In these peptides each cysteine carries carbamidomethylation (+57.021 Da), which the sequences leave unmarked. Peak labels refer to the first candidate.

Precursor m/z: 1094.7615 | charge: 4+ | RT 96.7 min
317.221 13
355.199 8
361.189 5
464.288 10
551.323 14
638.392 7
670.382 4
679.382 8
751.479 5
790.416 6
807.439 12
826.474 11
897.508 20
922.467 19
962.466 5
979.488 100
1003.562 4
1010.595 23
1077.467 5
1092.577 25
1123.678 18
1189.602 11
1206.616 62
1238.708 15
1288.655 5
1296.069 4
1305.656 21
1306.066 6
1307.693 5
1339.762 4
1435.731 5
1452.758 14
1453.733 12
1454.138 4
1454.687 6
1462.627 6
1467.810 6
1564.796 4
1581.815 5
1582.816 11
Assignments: y(3) 317.221, y(4) 464.288, y(5) 551.323, y(6) 679.382, y(7) 807.439, y(8) 922.467, y(9) 979.488, y(10) 1092.577, y(11) 1206.616, y(13) 1452.758, y(14) 1581.815, b(8) 826.474, b(9) 897.508, b(10) 1010.595, b(11) 1123.678, b(12) 1238.708, b(13) 1339.762, b(13) 2+ 670.382, b(14) 1467.810, b(26) 2+ 1462.627, y(7)-NH3 790.416, y(9)-NH3 962.466, y(11)-NH3 1189.602, y(12)-NH3 1288.655, y(13)-NH3 1435.731, b(4)-H2O 355.199, b(24)-H2O 2+ 1296.069, int FVN 361.189
Best hit: TASIKPEVALLDTQDM[Oxidation]ENM[Oxidation]SDDDGWEFVNLGDQQSFGIK (high)
Modified residues: oxidation on M16 and oxidation on M19 | Formula: C187H287N47O70S2 | Mass error: +8.8 ppm | Share of listed intensity explained: 83% | Cleavages seen: 18 of 38 | Protein match: Importin-5 (IPO5, O00410) | Residues whose order the peaks leave open: T1-V8, D15-W25, F27-V28, G37-K39

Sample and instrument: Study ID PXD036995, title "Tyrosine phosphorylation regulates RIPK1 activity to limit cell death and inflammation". The sample under study is from Homo sapiens. The sample: strain: HEK293T; material: cells; genotype: overexpression of Flag-tagged human RIPK1; treatment: anti-Flag pull-down of Flag-RIPK1; extract: anti-Flag immunoprecipitate, in-gel tryptic digest. The sample was digested using trypsin. MS2 spectra: HCD, acquired on Orbitrap Fusion.